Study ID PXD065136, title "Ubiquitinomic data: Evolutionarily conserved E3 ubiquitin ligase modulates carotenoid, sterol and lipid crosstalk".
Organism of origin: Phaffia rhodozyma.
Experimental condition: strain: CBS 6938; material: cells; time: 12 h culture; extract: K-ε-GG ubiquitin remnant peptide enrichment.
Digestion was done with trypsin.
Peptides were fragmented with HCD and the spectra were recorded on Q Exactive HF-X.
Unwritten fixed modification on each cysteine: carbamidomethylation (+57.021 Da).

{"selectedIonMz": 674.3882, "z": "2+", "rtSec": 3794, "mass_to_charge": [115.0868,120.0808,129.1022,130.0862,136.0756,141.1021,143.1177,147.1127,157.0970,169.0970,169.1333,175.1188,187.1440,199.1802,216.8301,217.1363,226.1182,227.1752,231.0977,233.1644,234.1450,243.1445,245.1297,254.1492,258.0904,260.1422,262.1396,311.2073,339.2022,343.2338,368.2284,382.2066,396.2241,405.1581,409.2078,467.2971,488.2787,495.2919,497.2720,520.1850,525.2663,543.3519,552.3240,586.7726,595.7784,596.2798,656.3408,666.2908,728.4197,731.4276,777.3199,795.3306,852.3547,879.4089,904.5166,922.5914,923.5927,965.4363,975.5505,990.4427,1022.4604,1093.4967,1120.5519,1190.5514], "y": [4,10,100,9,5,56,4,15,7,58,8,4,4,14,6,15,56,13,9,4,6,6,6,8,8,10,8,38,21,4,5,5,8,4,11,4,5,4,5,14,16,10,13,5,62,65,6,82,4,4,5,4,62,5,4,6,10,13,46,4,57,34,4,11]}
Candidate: IMKPFSTPVLSK - 0.90
Formula: C63H106N14O16S
Intensity explained: 22%
Backbone bonds with an ion: 6 of 11
Protein match: Mitogen-activated protein kinase (A0A0F7SEJ1)
Residues: 52-63
Taxon: Phaffia rhodozyma
Order taken from the database: I1-M2, P4-F5, S6-T7, P8-L10
Matched peaks:
mz,ion
147.1127,y1
234.1450,y2
543.3519,y5
731.4276,y7
975.5505,y9
488.2787,y9 2+
552.3240,y10 2+
245.1297,b2
129.1022,y1-H2O
130.0862,y1-NH3
217.1363,a2
120.0808,Imm-F
Likely interfering peptide: GVPAGLGEPCFDK (2+, m/z 673.82): b2 157.0970, b3 254.1492, y2 262.1396, b5 382.2066, y3 409.2078, b6 495.2919, y5 666.2908, y6 795.3306, y7 852.3547, y8 965.4363, y9 1022.4604, y10 1093.4967, y11 1190.5514